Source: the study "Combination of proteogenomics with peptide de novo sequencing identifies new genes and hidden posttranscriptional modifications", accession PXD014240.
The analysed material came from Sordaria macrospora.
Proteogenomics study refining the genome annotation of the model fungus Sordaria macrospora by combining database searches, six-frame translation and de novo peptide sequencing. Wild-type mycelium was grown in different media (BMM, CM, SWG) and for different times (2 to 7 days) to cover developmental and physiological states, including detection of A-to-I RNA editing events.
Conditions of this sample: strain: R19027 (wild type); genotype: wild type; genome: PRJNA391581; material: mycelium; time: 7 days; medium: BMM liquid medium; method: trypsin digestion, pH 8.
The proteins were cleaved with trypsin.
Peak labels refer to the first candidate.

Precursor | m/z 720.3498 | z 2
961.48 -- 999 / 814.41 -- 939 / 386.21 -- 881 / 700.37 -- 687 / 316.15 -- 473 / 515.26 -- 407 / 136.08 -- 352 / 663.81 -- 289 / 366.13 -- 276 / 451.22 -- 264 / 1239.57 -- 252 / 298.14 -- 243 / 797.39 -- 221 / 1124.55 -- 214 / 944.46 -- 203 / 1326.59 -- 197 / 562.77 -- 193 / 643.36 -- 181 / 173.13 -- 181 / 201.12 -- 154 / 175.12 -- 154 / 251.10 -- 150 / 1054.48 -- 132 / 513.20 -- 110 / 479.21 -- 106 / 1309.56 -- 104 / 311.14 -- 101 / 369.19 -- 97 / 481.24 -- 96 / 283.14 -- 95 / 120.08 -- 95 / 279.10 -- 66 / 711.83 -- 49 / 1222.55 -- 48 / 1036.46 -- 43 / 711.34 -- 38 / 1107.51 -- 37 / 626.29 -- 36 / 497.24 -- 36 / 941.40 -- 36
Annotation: 175.12 -> y1, 386.21 -> y3, 515.26 -> y4, 643.36 -> y5, 700.37 -> y6, 814.41 -> y7, 961.48 -> y8, 481.24 -> y8^2+, 1124.55 -> y9, 562.77 -> y9^2+, 1239.57 -> y10, 1326.59 -> y11, 663.81 -> y11^2+, 201.12 -> b2, 316.15 -> b3, 479.21 -> b4, 626.29 -> b5, 1054.48 -> b9, 369.19 -> y3-NH3, 497.24 -> y4-H2O, 797.39 -> y7-NH3, 944.46 -> y8-NH3, 1107.51 -> y9-NH3, 1222.55 -> y10-NH3, 1309.56 -> y11-NH3, 298.14 -> b3-H2O, 1036.46 -> b9-H2O, 173.13 -> a2, 451.22 -> a4, 711.34 -> precursor-H2O^2+, 711.83 -> precursor-NH3^2+, 251.10 -> internal DY-CO, 279.10 -> internal DY, 283.14 -> internal YF-CO, 311.14 -> internal YF, 366.13 -> internal SDY, 513.20 -> internal SDYF, 120.08 -> F immonium, 136.08 -> Y immonium
Candidates:
1. ISDYFNGKEPNR (99%)
Chemical formula: C63H94N18O21
Calculated mass: 1438.6841 Da
Explained intensity: 100%
Cleavages seen: 10 of 11
Taxon: Sordaria macrospora
Precursor neutral mass: 1438.685 Da
Stretches of unproven order: P10-N11